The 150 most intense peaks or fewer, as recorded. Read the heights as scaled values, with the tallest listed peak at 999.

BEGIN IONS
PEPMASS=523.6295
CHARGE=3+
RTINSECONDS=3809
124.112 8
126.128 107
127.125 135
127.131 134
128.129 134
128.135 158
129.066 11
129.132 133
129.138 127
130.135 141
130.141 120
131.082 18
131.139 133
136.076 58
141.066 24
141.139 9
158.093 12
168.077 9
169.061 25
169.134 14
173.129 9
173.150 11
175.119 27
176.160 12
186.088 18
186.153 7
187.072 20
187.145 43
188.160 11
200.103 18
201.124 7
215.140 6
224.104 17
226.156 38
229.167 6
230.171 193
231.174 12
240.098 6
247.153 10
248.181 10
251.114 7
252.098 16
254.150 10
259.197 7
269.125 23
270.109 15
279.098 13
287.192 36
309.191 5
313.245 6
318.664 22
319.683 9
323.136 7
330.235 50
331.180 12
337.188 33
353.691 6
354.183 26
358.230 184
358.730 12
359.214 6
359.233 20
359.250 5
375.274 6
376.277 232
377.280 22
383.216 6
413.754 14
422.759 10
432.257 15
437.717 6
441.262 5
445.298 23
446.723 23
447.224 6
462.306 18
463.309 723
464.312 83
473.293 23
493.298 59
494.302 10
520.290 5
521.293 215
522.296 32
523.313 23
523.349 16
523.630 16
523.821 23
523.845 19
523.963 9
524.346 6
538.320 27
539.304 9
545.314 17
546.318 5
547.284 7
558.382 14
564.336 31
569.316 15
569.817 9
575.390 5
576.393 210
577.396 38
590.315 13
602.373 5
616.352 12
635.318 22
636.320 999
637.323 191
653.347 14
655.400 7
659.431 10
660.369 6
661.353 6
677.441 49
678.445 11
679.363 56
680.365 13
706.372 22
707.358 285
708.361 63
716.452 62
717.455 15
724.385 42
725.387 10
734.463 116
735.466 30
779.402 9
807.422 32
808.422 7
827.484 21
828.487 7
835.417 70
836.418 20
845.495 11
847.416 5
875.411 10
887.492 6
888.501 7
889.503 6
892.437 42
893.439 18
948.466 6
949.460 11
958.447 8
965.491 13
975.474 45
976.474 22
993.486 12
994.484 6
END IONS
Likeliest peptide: [+229.1629]-GAYDAQGTLSK[+229.1629] (confident)
Modified residues: a TMT 6/10/11-plex tag on the N-terminus and a TMT 6/10/11-plex tag on K11
Chemical formula: C63[13C]8H115N15[15N]2O22
Calculated mass: 1567.8612 Da
Share of listed intensity explained: 85%
Cleavages seen: 10 of 10
Residues whose order the peaks leave open: none
Fragment annotation: 126.128 reporter, 127.125 reporter, 127.131 reporter, 128.129 reporter, 128.135 reporter, 129.132 reporter, 129.138 reporter, 130.135 reporter, 130.141 reporter, 131.139 reporter, 136.076 immonium Y, 158.093 internal QG-CO, 173.129 internal LS-CO, 186.088 internal QG, 187.072 internal DA, 187.145 internal TL-CO, 200.103 internal AQ, 201.124 internal LS, 215.140 internal TL, 230.171 whole tag, 231.174 whole tag M+1, 259.197 a(1), 279.098 internal YD, 287.192 b(1), 330.235 a(2), 358.230 b(2), 359.233 b(2) M+1, 359.250 y(1)-NH3, 376.277 y(1), 377.280 y(1) M+1, 422.759 y(6)-H2O++, 445.298 y(2)-H2O, 463.309 y(2), 464.312 y(2) M+1, 493.298 a(3), 494.302 a(3) M+1, 521.293 b(3), 522.296 b(3) M+1, 523.630 precursor+++, 523.963 precursor+++ M+1, 558.382 y(3)-H2O, 576.393 y(3), 577.396 y(3) M+1, 636.320 b(4), 637.323 b(4) M+1, 659.431 y(4)-H2O, 677.441 y(4), 678.445 y(4) M+1, 679.363 a(5), 680.365 a(5) M+1, 707.358 b(5), 708.361 b(5) M+1, 716.452 y(5)-H2O, 717.455 y(5)-H2O M+1, 734.463 y(5), 735.466 y(5) M+1, 807.422 a(6), 808.422 a(6) M+1, 835.417 b(6), 836.418 b(6) M+1, 845.495 y(6)-NH3, 875.411 b(7)-NH3, 892.437 b(7), 893.439 b(7) M+1, 965.491 a(8), 975.474 b(8)-H2O, 976.474 b(8)-H2O M+1, 993.486 b(8), 994.484 b(8) M+1

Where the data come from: Sample from Mus musculus. Digested with trypsin. Measured on Orbitrap Fusion Lumos.